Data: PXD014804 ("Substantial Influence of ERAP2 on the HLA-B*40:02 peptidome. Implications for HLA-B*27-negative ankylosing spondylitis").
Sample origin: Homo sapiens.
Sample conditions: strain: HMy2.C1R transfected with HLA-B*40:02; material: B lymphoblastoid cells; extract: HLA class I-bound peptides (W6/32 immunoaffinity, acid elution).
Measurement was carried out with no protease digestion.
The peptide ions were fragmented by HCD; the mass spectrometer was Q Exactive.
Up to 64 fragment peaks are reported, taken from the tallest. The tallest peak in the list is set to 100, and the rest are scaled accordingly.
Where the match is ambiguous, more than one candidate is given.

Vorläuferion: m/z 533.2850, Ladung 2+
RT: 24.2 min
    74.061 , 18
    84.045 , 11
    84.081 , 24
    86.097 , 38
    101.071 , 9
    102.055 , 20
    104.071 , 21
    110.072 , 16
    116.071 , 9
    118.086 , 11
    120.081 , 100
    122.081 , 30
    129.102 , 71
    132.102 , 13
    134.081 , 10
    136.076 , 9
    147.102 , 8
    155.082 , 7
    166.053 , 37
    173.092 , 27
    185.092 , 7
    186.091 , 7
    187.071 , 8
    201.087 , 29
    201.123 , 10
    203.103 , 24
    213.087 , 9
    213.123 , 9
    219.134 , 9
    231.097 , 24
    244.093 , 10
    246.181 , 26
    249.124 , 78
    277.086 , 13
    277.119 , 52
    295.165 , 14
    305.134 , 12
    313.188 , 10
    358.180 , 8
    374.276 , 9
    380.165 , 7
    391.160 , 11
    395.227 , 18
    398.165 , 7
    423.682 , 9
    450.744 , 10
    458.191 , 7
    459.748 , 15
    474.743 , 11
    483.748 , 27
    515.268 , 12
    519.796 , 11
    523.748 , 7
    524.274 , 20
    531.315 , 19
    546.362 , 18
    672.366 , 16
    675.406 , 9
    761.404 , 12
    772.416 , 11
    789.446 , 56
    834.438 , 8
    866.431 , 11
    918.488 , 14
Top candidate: FENETAKKV
ID confidence: 99%
Elemental formula: C47H76N12O16
Calculated monoisotopic mass: 1064.5502 Da
Precursor error: +4.9 ppm
Intensity explained: 45%
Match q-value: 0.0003
Stretches of unproven order: T5-A6
Fragment assignments: 120.081 imm. F, 249.124 a2, 789.446 y7, 277.119 b2, 246.181 y2, 84.081 imm. K-NH3, 524.274 precursor-H2O 2+, 102.055 imm. E, 546.362 y5, 74.061 imm. T, 395.227 y7 2+, 459.748 y8 2+, 918.488 y8, 391.160 b3, 118.086 y1, 772.416 y7-NH3, 84.045 imm. E-H2O, 474.743 b8 2+, 450.744 y8-H2O 2+, 374.276 y3, 675.406 y6